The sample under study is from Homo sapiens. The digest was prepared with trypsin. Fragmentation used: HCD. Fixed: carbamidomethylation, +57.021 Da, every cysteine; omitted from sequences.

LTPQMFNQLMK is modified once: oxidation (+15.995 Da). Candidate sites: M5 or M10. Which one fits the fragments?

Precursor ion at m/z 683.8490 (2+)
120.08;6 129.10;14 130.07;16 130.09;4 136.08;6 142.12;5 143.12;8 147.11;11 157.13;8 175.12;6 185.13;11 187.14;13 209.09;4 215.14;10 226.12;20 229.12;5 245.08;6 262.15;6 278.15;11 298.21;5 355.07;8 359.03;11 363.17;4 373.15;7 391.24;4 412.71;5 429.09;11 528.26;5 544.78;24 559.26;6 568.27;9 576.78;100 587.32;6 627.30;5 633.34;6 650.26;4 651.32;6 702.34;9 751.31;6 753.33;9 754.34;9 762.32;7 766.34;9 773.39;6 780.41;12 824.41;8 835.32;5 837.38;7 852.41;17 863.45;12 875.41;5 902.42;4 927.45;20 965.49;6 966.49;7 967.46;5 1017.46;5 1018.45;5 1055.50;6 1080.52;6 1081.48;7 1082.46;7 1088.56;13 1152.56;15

LTPQM[Oxidation]FNQLMK, modified at M5. What is seen for y2 at 278.15, y5 at 633.34 and y6 at 780.41 fits M5 and does not fit M10.

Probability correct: 99%
Identified fragments: immonium F = 120.08; y1-H2O = 129.10; y1-NH3 = 130.09; y1 = 147.11; a2 = 187.14; b2 = 215.14; y2 = 278.15; internal PQM[Oxidation] = 373.15; y3 = 391.24; y8²⁺ = 528.26; y9-CH4SO²⁺ = 544.78; y9-NH3²⁺ = 568.27; y9²⁺ = 576.78; y10²⁺ = 627.30; y5 = 633.34; internal PQM[Oxidation]FNQ = 762.32; y6 = 780.41; y7-CH4SO = 863.45; y7 = 927.45; y8 = 1055.50; y9-CH4SO = 1088.56; y9 = 1152.56